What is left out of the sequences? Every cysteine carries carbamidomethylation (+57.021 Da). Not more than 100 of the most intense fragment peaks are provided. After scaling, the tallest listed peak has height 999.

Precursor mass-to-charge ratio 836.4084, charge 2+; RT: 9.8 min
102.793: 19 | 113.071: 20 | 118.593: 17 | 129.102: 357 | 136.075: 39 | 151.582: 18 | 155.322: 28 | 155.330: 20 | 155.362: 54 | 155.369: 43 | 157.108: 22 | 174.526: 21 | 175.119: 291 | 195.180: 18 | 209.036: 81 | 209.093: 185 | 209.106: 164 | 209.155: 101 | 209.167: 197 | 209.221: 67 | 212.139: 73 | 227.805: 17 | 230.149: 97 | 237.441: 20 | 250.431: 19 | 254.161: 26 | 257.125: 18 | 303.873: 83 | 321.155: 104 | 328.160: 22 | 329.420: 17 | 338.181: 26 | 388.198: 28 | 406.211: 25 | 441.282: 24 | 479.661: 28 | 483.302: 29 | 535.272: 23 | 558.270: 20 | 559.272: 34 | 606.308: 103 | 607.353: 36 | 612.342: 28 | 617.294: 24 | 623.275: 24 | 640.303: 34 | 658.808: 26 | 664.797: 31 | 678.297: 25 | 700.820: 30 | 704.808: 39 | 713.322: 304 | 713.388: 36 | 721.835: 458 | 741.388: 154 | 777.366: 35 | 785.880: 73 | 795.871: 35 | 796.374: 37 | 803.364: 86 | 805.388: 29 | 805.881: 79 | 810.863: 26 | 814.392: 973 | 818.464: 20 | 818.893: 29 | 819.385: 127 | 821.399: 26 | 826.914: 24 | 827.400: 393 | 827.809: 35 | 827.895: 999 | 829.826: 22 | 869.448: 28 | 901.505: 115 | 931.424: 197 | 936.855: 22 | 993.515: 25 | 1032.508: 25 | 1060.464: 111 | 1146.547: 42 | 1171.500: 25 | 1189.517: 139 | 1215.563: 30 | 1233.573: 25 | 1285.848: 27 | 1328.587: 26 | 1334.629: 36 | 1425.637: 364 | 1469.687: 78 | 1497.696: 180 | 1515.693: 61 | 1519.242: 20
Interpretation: TKPREEQYNSTYR (high)
Chemical formula: C71H110N22O25
Precursor mass error: +0.6 ppm
Matched intensity: 55%
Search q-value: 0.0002
Order taken from the database: P3-R4
Assignments:
* 175.12 = y1
* 338.18 = y2
* 640.30 = y5
* 803.36 = y6
* 931.42 = y7
* 1060.46 = y8
* 1189.52 = y9
* 721.84 = y11²⁺
* 785.88 = y12²⁺
* 230.15 = b2
* 483.30 = b4
* 612.34 = b5
* 741.39 = b6
* 869.45 = b7
* 1032.51 = b8
* 1146.55 = b9
* 1233.57 = b10
* 617.29 = b10²⁺
* 1334.63 = b11
* 1497.70 = b12
* 157.11 = y1-H2O
* 321.16 = y2-NH3
* 623.28 = y5-NH3
* 1171.50 = y9-H2O
* 1328.59 = y10-NH3
* 664.80 = y10-NH3²⁺
* 1425.64 = y11-NH3
* 713.32 = y11-NH3²⁺
* 777.37 = y12-NH3²⁺
* 212.14 = b2-H2O
* 1215.56 = b10-H2O
* 658.81 = b11-H2O²⁺
* 713.39 = a6
* 827.40 = prec-H2O²⁺
* 827.90 = prec-NH3²⁺
* 254.16 = internal PR
* 136.08 = imm. Y

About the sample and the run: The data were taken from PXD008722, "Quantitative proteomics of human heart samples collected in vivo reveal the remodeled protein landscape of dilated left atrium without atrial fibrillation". Sample: Homo sapiens. Conditions of this sample: material: right atrium biopsy; clinical group: mitral valve regurgitation; fraction: 1. Protease: trypsin. Recorded with HCD fragmentation (instrument: Q Exactive).